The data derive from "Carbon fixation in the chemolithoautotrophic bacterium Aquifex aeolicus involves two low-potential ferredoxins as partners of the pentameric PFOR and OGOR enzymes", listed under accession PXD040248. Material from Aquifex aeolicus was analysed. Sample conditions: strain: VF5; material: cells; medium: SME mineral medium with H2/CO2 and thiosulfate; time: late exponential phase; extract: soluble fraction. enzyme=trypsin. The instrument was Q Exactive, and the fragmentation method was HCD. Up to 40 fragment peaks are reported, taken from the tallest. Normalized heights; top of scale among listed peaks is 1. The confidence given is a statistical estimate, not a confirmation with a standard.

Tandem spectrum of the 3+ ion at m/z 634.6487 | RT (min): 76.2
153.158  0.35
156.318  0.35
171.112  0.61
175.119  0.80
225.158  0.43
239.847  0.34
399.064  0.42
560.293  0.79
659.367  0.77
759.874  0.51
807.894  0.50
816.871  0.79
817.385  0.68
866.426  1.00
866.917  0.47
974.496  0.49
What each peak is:
171.112 → b2
175.119 → y1
560.293 → y4
659.367 → y5
807.894 → y14-H2O++
816.871 → y14++
866.426 → y15++
974.496 → y8
Top hit: GIVDGNEDKSDIVFTHR
Probability correct: 90%
PTMs: none
Chemical formula: C81H128N24O29
Calculated monoisotopic mass: 1900.9279 Da
Matched intensity: 62%
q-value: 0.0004
Protein match: Porin (aq_1862, O67714)
Position in protein: 51-67
Organism: Aquifex aeolicus
Measured neutral mass: 1900.924 Da
Order not fixed by the main ion series: G1-I2, D4-K9, S10-I12, F14-H16